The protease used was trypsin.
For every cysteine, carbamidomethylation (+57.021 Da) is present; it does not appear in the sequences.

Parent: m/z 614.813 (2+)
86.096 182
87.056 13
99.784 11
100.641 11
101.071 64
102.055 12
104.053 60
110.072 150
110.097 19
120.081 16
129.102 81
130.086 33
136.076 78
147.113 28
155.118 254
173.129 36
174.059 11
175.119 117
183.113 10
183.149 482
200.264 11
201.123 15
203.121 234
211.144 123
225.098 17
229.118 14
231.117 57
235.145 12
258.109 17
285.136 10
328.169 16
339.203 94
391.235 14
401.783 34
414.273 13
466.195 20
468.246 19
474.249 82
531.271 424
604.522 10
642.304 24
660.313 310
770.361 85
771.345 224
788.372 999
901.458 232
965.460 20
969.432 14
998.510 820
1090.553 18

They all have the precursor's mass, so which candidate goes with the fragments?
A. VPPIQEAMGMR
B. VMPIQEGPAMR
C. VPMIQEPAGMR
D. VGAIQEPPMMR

Answer: B
b and y ion matches: 1 for A, 9 for B, 6 for C and 1 for D.

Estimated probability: 0.99
Ion assignments: 175.119 is y(1), 474.249 is y(4), 531.271 is y(5), 660.313 is y(6), 788.372 is y(7), 901.458 is y(8), 998.510 is y(9), 231.117 is b(2), 328.169 is b(3), 642.304 is y(6)-H2O, 770.361 is y(7)-H2O, 771.345 is y(7)-NH3, 203.121 is a(2), 183.149 is internal PI-CO, 211.144 is internal PI, 258.109 is internal QE, 339.203 is internal PIQ, 468.246 is internal PIQE, 86.096 is imm(L/I), 101.071 is imm(Q), 102.055 is imm(E), 104.053 is imm(M)